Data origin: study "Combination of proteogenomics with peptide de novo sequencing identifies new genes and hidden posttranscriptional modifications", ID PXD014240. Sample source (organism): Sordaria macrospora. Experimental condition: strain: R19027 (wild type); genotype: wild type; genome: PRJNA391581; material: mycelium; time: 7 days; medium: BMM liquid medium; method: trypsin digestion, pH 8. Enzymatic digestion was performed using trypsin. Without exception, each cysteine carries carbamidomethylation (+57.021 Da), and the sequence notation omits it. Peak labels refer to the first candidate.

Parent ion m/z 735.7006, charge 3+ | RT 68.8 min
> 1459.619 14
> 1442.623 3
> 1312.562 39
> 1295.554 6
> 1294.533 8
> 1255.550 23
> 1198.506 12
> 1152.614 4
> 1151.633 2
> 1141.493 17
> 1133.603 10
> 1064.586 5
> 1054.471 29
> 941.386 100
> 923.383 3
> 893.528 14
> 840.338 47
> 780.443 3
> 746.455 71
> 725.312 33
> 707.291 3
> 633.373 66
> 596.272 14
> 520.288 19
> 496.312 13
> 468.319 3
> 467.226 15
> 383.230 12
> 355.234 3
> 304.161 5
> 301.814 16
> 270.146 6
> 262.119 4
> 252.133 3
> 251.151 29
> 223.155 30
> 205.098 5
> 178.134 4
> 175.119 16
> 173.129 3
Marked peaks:
- 941.386: y7
- 746.455: b7
- 633.373: b6
- 840.338: y6
- 1312.562: y12
- 725.312: y5
- 223.155: a2
- 251.151: b2
- 1054.471: y8
- 1255.550: y11
- 520.288: b5
- 1141.493: y9
- 175.119: y1
- 467.226: y3
- 596.272: y4
- 1459.619: y13
- 893.528: b8
- 496.312: int PTALL
- 383.230: int IPTA
- 1133.603: b12-H2O
- 270.146: int PTA
- 1295.554: y12-NH3
- 205.098: int FG
- 304.161: y2
- 1064.586: b11
- 262.119: int FGG
- 1442.623: y13-NH3
- 252.133: int PTA-H2O
- 923.383: y7-H2O
- 707.291: y5-H2O
- 1151.633: b12
Proposed peptides:
* HIPTALLFGGGSLTDEEYER (0.99)
Mass error: +2.3 ppm | Matched intensity: 92% | Bond coverage: 15 of 19 | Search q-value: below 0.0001 | Protein's organism: Sordaria macrospora